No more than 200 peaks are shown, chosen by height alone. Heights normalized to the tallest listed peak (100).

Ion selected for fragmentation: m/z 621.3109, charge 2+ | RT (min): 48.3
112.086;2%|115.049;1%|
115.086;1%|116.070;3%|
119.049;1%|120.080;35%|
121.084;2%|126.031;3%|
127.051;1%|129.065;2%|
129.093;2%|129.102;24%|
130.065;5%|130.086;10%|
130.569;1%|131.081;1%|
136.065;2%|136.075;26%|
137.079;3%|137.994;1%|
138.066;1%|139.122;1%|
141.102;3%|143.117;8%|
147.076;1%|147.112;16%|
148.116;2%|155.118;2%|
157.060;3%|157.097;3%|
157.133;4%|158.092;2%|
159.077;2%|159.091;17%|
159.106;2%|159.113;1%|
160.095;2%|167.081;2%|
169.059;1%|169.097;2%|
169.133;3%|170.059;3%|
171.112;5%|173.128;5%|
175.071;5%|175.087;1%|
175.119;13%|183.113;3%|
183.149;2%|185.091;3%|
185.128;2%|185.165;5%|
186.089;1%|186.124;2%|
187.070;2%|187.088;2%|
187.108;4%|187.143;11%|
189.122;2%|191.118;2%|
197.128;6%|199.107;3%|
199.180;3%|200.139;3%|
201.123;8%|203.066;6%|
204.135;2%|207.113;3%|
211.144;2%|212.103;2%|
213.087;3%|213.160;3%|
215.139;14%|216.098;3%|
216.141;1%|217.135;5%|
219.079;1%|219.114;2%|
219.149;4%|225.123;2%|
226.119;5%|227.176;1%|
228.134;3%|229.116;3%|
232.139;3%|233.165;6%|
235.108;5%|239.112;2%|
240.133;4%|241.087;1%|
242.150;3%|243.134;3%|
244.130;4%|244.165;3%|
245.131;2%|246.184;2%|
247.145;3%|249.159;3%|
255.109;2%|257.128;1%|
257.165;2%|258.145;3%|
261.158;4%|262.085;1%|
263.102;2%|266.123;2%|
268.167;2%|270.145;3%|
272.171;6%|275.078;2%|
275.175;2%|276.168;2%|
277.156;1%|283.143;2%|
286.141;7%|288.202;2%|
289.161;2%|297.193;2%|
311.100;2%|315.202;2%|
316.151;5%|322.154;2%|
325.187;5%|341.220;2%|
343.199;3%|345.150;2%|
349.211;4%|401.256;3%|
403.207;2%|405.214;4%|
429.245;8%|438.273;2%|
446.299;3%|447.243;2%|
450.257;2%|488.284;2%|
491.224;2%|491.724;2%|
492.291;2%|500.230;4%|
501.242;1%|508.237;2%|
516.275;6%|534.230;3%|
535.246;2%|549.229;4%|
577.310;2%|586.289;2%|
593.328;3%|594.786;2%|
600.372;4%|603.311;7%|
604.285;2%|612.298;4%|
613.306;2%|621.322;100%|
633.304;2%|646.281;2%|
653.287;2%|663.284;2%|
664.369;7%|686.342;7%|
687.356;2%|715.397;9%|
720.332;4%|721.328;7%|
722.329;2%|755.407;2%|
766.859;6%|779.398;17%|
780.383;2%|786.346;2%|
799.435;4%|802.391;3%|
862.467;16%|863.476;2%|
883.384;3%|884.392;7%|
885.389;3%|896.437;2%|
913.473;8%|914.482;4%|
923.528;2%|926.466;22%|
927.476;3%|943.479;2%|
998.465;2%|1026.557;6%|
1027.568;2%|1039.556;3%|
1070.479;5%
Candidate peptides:
#1 SDIFDAM[Oxidation]SLVK [99%]
Modifications: oxidation on M7; Elemental formula: C54H88N12O19S; Error: +5.1 ppm; Explained intensity: 24%; Cleavages seen: 8 of 10; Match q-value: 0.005; Order taken from the database: S1-D2, S8-L9
Fragment matches: 147.112 [y1], 246.184 [y2], 446.299 [y4], 593.328 [y5], 664.369 [y6], 779.398 [y7], 926.466 [y8], 1039.556 [y9], 203.066 [b2], 316.151 [b3], 129.102 [y1-18], 130.086 [y1-17], 600.372 [y6-64], 715.397 [y7-64], 862.467 [y8-64], 175.071 [a2], 612.298 [precursor-18(2+)], 120.080 [immonium F], 121.084 [immonium F isotope], 148.116 [y1 isotope], 863.476 [y8-64 isotope], 927.476 [y8 isotope]

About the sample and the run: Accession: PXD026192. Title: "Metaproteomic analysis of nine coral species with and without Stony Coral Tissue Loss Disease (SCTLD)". The sample: organism: Meandrina meandrites; material: coral nubbin (tissue with skeleton). Digestion: trypsin. The mass spectrometer used for acquisition was Orbitrap Fusion Lumos.